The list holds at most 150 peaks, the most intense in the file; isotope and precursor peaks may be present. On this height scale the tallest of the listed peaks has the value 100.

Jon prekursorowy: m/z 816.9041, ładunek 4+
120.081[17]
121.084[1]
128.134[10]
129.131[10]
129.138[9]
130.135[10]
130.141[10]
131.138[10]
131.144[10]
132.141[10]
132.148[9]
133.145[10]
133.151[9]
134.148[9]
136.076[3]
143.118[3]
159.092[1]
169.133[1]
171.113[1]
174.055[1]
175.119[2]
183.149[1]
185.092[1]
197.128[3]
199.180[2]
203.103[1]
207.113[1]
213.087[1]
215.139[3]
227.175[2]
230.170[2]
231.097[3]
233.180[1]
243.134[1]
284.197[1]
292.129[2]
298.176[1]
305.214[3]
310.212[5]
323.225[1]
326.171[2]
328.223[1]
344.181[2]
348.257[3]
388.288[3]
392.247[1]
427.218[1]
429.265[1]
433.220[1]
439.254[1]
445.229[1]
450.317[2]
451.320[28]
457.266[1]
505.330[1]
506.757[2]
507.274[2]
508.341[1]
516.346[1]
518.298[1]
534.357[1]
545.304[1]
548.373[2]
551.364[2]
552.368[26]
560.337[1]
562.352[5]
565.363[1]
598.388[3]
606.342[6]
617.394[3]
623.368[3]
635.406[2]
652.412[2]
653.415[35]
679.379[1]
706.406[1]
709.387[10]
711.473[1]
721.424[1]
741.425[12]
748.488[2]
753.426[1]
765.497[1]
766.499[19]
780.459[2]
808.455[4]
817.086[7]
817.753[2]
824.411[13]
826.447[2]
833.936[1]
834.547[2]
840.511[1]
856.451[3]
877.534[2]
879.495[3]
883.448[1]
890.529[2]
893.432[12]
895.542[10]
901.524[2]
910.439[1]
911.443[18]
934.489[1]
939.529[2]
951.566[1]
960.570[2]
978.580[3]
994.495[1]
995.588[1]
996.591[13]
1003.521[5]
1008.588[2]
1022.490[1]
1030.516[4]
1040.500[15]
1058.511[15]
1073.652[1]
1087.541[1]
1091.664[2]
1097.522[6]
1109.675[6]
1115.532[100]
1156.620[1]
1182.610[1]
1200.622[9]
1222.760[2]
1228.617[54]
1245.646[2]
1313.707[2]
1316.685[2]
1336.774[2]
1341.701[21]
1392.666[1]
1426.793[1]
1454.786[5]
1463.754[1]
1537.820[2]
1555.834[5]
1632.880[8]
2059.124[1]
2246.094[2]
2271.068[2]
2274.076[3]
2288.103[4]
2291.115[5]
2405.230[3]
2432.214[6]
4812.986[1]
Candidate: (tmtpro)-TVGM(ox)VAGDEETYEVFAELFDPVIQER
Confidence: good
Competing matches: none close
Formula: C139[13C]7H223N31[15N]2O49S; Calculated monoisotopic mass: 3263.5869 Da; Error: +0.1 ppm; Share of listed intensity explained: 31%; Protein match: Creatine kinase U-type, mitochondrial (Ckmt1, P25809); Species: Rattus norvegicus; Precursor neutral mass: 3263.587 Da; Order taken from the database: T1-V2, G7-V14, E17-L18, P21-V22, I23-E25
Fragment ions: 175.119 y1 +R | 545.304 y4 +IQE | 741.425 y6 +PV | 856.451 y7 +D | 1003.521 y8 +F | 1245.646 y10 +EL | 1316.685 y11 +A | 1463.754 y12 +F | 505.330 b2 +(tmtpro)-TV | 562.352 b3 +G | 709.387 b4 +M(ox) | 808.455 b5 +V | 879.495 b6 +A | 1228.617 y10-NH3 | 1392.666 b11-H2O | 534.357 a3 | 780.459 a5 | 120.081 imm. F | 136.076 imm. Y | 305.214 cleaved tag | 128.134 tag reporter | 129.131 tag reporter | 129.138 tag reporter | 130.135 tag reporter | 130.141 tag reporter | 131.138 tag reporter | 131.144 tag reporter | 132.141 tag reporter | 132.148 tag reporter | 133.145 tag reporter | 133.151 tag reporter | 134.148 tag reporter | 121.084 imm. F isotope

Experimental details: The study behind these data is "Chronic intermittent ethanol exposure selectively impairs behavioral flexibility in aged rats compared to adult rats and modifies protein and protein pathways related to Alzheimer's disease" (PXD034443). Origin (species): Rattus norvegicus. The sample: material: hippocampus; time: aged (70 weeks old at start); tmt mix: ethanol gavage and water gavage rats; fraction: 19. Digestion: trypsin. The data come from Q Exactive HF.